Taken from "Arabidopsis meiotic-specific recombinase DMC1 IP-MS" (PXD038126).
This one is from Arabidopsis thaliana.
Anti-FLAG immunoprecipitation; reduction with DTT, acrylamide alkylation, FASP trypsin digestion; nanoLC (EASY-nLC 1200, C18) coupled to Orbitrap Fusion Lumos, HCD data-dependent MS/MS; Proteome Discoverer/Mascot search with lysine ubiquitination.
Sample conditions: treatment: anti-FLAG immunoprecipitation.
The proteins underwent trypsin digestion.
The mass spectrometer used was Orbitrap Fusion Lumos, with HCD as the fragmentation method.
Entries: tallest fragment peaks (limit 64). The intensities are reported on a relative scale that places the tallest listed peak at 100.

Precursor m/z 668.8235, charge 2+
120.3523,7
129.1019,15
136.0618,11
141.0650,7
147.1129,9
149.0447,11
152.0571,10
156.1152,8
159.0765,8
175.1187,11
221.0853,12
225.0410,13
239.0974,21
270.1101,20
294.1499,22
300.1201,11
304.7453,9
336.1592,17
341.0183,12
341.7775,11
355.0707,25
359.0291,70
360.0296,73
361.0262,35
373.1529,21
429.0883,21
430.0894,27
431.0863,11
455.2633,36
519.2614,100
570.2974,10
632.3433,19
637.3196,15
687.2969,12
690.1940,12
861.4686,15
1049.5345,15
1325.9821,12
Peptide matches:
1. ASETSTQLPQM[+15.9949]K: 0.99
PTMs: oxidation on M11
Molecular formula: C54H93N15O22S
Explained intensity: 37%
Bonds covered: 6 of 11
Measured neutral mass: 1335.632 Da
Residues whose order the peaks leave open: A1-S2, T4-Q7, P9-Q10
Annotated peaks: {"y(1) +K": 147.11, "y(2) +M[+15.9949]": 294.15, "y(4) +PQ": 519.26, "y(5) +L": 632.34, "y(9)": 1049.53, "b(2) +AS": 159.08, "y(1)-H2O": 129.10, "y(4)-CH4SO": 455.26, "b(2)-H2O": 141.07, "b(3)-H2O": 270.11, "b(7)-H2O": 687.30, "int PQM[+15.9949]": 373.15}